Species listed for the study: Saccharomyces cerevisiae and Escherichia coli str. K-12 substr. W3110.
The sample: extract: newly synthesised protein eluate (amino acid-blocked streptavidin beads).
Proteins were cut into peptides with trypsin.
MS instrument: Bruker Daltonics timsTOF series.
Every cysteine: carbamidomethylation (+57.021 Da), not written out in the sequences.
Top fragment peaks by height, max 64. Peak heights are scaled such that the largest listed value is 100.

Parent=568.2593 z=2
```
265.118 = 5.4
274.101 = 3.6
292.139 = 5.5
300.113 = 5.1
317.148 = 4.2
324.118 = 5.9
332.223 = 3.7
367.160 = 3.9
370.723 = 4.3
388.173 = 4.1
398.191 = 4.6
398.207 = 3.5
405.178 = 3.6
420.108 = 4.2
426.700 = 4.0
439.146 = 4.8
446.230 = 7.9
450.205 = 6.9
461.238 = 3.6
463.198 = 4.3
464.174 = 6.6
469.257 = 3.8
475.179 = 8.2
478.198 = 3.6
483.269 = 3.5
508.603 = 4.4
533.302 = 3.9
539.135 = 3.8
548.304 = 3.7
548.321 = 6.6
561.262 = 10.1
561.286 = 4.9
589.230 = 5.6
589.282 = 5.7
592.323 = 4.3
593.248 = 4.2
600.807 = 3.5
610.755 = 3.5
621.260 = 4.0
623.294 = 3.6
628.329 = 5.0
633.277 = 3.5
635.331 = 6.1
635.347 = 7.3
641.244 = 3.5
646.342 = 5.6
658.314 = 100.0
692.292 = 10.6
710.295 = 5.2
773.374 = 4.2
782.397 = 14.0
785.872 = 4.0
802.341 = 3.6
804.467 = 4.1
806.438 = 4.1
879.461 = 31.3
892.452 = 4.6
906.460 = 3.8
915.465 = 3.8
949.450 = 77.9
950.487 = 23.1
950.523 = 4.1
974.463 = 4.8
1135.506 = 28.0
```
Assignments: [(446.230, "y4"), (561.262, "y5 +D"), (658.314, "y6 +P"), (398.191, "y7^2 +H"), (426.700, "y8^2 +G"), (949.450, "y9 +P"), (478.198, "b5"), (450.205, "a5"), (1135.506, "precursor"), (292.139, "internal-PGH")]
Candidates:
1. GEPGHPDAEAR (confident)
Modifications: none; Formula: C46H70N16O18; Monoisotopic mass: 1134.5054 Da; Precursor error: -1.2 ppm; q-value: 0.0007; Species: Escherichia coli
Probably co-isolated: IGTDTTYAPFSSKDAK, charge 3, m/z 567.95; its peaks: y5 548.304, b6 589.282, y6 635.331, y7 782.397, y8 879.461, y9 950.487